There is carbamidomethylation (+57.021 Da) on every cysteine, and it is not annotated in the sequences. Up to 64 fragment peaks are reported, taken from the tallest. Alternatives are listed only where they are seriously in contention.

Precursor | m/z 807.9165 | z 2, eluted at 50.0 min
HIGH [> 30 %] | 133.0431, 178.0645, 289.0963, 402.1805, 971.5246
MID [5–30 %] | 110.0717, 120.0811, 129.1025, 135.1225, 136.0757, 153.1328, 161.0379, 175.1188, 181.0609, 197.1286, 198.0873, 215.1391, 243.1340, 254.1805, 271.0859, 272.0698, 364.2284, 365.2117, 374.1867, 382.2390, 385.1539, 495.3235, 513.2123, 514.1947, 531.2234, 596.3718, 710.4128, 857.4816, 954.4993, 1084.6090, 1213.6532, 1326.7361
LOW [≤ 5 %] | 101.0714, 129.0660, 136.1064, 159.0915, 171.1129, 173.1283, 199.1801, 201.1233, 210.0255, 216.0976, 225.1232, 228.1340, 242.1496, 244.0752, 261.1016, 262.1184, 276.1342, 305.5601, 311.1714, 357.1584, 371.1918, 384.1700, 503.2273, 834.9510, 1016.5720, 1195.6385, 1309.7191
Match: CQLEINFNTLQTK[+6.0201] - 0.99
Mods: a heavy SILAC label on K13
Mass error: +0.4 ppm
Backbone bonds with an ion: 11 of 12
Peak assignments: 289.0963 = b2 | 402.1805 = b3 | 133.0431 = a1 | 971.5246 = y8 | 1084.6090 = y9 | 531.2234 = b4 | 1213.6532 = y10 | 272.0698 = b2-17 | 1326.7361 = y11 | 198.0873 = int NT-18 | 857.4816 = y7 | 254.1805 = y2 | 382.2390 = y3 | 710.4128 = y6 | 596.3718 = y5 | 364.2284 = y3-18 | 120.0811 = imm. F | 495.3235 = y4 | 385.1539 = b3-17 | 365.2117 = y3-17 | 271.0859 = b2-18 | 243.1340 = int LE | 135.1225 = y1-18 | 153.1328 = y1 | 514.1947 = b4-17 | 197.1286 = int TL-18 | 954.4993 = y8-17 | 374.1867 = a3 | 513.2123 = b4-18 | 215.1391 = int TL | 101.0714 = imm. Q | 228.1340 = int IN | 384.1700 = b3-18 | 242.1496 = int QL | 262.1184 = int NF | 1195.6385 = y10-18 | 136.1064 = y1-17 | 261.1016 = a2 | 1309.7191 = y11-17 | 216.0976 = int NT | 503.2273 = a4 | 225.1232 = int LE-18 | 371.1918 = int QLE

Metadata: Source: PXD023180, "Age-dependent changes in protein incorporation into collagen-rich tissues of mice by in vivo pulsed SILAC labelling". The sample originates from Mus musculus. Experimental condition: treatment: pulsed SILAC heavy lysine diet. Proteolysis was carried out with trypsin. Fragmentation = HCD.